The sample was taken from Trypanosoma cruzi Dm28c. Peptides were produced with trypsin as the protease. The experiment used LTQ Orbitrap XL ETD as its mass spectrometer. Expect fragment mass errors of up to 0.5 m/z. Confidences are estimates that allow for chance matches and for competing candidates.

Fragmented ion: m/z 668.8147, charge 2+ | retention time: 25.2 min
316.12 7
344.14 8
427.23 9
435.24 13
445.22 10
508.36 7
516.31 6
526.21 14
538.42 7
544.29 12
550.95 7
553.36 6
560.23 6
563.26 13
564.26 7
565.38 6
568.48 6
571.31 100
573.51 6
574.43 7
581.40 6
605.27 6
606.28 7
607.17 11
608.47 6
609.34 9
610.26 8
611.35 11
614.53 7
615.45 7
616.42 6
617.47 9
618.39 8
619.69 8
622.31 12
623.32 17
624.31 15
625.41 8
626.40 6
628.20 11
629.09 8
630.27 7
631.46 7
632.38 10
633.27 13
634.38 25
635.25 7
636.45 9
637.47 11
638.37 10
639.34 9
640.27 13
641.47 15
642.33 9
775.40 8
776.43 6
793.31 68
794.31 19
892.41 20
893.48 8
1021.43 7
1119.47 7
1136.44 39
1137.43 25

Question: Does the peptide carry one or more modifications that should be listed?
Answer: No modifications to list.

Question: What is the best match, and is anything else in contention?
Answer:
- TVDEVETQNSSK - high, 99%

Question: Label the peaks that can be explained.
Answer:
b3 316.12
b4-18 427.23
y4 435.24
b4 445.22
a5 516.31
b5-18 526.21
b5 544.29
y5 563.26
y7-18 775.40
y7 793.31
y7 iso1 794.31
y8 892.41
y8 iso1 893.48
y9 1021.43
y10-17 1119.47
y10 1136.44
y10 iso1 1137.43

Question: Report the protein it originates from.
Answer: FAD-binding FR-type domain-containing protein (TCDM_07893, V5ATK8), residues 791 to 802.

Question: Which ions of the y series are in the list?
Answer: y4, y5, y7, y8, y9 and y10.

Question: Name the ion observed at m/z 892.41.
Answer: The peak at m/z 892.41 is assigned to y8, which represents the last 8 residues (VETQNSSK), charge 1+.

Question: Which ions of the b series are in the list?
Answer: b3, b4 and b5.